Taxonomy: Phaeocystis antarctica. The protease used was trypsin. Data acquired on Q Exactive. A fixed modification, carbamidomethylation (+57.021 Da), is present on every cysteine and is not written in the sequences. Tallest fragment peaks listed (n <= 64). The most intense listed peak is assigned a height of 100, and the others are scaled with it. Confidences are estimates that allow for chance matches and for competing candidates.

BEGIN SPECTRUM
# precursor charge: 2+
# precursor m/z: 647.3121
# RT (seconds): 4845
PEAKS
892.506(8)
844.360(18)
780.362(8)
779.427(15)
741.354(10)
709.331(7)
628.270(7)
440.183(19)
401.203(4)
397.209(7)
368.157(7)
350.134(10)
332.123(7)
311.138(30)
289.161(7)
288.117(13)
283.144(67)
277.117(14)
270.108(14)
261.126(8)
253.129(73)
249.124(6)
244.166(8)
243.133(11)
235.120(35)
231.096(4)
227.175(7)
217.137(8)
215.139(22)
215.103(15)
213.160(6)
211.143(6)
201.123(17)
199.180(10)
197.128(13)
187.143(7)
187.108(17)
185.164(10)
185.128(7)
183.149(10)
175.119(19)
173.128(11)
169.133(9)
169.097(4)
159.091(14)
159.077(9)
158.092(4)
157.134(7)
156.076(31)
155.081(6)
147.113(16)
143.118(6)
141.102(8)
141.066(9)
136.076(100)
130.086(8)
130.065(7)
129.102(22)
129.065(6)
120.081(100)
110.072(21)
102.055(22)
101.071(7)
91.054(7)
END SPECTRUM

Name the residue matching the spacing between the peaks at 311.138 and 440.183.
Gap 129.045: glutamate (E), residue mass 129.043.

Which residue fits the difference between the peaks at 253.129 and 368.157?
The interval measures 115.028 and matches aspartate (D), residue mass 115.027.

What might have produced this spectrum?
1) YFEIIM[+15.9949]IDPH, high, 99%

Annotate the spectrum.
{"120.081": "imm. F", "136.076": "imm. Y", "253.129": "y2", "283.144": "a2", "235.120": "y2-H2O", "156.076": "y1", "311.138": "b2", "102.055": "imm. E", "215.139": "int. EI-CO", "110.072": "imm. H", "440.183": "b3", "277.117": "int. FE", "243.133": "int. EI", "741.354": "y6", "199.180": "int. II-CO", "261.126": "int. IM[+15.9949]", "368.157": "y3", "227.175": "int. II", "628.270": "y5", "249.124": "int. FE-CO"}

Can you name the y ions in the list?
y1, y2, y3, y5 and y6.

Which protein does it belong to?
Ribosomal protein L15 (PANT1444_LOCUS1709, A0A7S0HAE4), residues 129 to 138.

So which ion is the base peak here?
Peak at m/z 120.081, assigned imm. F: the immonium ion of phenylalanine.